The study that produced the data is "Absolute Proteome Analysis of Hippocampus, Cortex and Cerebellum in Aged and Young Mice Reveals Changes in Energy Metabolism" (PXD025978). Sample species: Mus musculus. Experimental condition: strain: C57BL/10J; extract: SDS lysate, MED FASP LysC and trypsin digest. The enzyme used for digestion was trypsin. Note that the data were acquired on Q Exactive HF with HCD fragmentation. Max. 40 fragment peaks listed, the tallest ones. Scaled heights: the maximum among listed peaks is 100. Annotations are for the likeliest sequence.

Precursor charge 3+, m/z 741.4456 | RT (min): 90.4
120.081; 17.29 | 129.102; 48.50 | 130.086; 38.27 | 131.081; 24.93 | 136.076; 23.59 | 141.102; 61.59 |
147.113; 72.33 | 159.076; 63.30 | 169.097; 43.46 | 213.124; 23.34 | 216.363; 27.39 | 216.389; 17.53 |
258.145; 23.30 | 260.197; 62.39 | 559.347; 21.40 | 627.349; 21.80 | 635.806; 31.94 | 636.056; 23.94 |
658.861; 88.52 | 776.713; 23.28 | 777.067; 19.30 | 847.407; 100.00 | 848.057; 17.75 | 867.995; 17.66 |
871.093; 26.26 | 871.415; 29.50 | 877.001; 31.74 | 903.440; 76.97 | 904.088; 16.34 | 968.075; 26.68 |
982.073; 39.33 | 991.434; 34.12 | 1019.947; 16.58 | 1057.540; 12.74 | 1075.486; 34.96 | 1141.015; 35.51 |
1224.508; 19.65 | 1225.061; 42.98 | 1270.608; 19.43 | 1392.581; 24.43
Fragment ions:
* 147.113 = y1
* 260.197 = y2
* 877.001 = b16 2+
* 982.073 = b18 2+
* 129.102 = y1-H2O
* 130.086 = y1-NH3
* 968.075 = y18-H2O 2+
* 867.995 = b16-H2O 2+
Candidates, best first:
- RIVLIDDSIVRGNTISPIIK (60%)
- another sequence or form (40%)